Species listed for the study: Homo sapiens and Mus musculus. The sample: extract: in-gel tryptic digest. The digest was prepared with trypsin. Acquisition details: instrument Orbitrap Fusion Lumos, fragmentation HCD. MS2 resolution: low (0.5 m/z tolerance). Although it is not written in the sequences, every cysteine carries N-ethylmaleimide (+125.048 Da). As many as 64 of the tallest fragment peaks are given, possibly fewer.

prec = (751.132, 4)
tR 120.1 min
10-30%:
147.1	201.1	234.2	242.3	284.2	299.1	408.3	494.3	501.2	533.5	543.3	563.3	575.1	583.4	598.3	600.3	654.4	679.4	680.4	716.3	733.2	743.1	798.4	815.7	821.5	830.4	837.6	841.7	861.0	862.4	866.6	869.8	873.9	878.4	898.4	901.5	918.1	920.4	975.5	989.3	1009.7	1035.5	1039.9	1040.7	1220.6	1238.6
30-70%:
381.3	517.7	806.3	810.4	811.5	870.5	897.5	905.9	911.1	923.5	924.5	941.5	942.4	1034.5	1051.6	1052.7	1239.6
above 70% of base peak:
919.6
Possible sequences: no peptide assigned
Neutral mass: 3000.499 Da